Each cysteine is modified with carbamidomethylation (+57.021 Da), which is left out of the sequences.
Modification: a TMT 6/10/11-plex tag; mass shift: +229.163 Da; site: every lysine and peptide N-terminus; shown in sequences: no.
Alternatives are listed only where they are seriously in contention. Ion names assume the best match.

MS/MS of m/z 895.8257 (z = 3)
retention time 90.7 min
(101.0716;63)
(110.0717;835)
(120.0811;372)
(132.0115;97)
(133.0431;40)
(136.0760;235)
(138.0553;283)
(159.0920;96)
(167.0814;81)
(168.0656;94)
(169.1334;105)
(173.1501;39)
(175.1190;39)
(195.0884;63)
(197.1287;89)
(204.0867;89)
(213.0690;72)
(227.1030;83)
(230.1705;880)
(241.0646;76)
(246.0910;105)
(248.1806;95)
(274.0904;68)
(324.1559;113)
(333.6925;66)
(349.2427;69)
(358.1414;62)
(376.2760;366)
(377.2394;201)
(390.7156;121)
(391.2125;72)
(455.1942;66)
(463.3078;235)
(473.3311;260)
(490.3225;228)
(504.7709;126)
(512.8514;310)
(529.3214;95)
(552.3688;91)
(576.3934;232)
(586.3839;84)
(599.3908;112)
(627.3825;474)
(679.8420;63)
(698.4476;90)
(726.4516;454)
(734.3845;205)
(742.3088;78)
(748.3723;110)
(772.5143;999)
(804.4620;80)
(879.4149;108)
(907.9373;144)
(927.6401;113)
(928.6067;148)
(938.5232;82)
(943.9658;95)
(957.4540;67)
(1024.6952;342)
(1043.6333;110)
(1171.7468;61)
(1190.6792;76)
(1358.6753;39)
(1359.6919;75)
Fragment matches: 110.0717: imm H | 120.0811: imm F | 169.1334: internal-VP-28 | 195.0884: internal-GH | 197.1287: internal-VP | 230.1705: intact tag | 349.2427: a1 | 376.2760: y1 | 377.2394: b1 | 463.3078: y2 | 490.3225: b2 | 576.3934: y3 | 599.3908: a3 | 627.3825: b3 | 679.8420: b10^2 | 726.4516: b4 | 748.3723: b11^2 | 772.5143: y5 | 879.4149: b13^2 | 907.9373: b14^2 | 928.6067: y7 | 938.5232: b6 | 957.4540: b15^2 | 1043.6333: y8 | 1190.6792: y9 | 1358.6753: b10
First choice: FLHVPDTFDGHFDGVPVLSK (prob. 0.90)
Molecular formula: C121[13C]8H191N27[15N]2O33; Calculated monoisotopic mass: 2684.4368 Da; Mass error: +6.9 ppm; Matched intensity: 61%; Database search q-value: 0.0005; Organism: Felis catus; Residues the ladder does not order: P5-D6, T7-G10, P16-V17

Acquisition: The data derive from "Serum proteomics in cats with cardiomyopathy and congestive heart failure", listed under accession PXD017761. Taxon: Felis catus. The enzyme used for digestion was trypsin. Data acquired on Q Exactive.